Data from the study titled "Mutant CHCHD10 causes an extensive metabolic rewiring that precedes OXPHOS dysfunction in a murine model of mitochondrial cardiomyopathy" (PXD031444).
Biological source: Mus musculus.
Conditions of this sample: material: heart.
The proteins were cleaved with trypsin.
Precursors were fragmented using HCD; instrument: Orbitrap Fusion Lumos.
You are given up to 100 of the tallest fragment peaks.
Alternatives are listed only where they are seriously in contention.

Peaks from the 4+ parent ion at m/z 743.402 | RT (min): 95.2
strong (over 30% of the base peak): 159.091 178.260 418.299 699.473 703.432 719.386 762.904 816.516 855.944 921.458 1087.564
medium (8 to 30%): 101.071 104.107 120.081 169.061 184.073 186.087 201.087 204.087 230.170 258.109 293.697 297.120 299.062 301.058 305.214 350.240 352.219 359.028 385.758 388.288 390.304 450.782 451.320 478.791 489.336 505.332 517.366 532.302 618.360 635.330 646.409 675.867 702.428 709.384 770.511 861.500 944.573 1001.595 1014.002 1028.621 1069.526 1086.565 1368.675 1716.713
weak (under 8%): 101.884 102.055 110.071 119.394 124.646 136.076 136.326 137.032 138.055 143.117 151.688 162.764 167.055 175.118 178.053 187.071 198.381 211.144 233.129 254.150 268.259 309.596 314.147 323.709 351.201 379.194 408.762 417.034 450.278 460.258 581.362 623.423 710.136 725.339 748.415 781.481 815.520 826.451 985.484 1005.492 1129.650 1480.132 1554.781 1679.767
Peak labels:
451.320  y1 +K(+304.21)
618.360  y7^2
675.867  y8^2 +D
719.386  y9^2 +S
762.904  y10^2 +S
855.944  y11^2 +W
921.458  y12^2 +M
985.484  y13^2 +Q
1014.002  y14^2 +G
418.299  b1 +(+304.21)-L
517.366  b2 +V
646.409  b3 +E
703.432  b4 +G
816.516  b5 +L
944.573  b6 +Q
1001.595  b7 +G
1129.650  b8 +Q
1005.492  y14-17^2
1069.526  y15-17^2
390.304  a1
169.061  internal EG-18
186.087  internal QG
187.071  internal EG
201.087  internal AE
314.147  internal QGQ
101.071  Q immonium
102.055  E immonium
159.091  W immonium
305.214  intact tag
Ranked matches:
  (+304.21)-LVEGLQGQMWSSDWAEELRK(+304.21) (prob. 0.90)
Modified residues: a TMTpro tag on the N-terminus and a TMTpro tag on K20
Formula: C120[13C]14H210N30[15N]4O39S
Matched intensity: 48%
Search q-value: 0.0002
Source protein: 2-hydroxyacyl-CoA lyase 2 (Ilvbl, Q8BU33)
Observed mass: 2969.579 Da
Residues the ladder does not order: W14-R19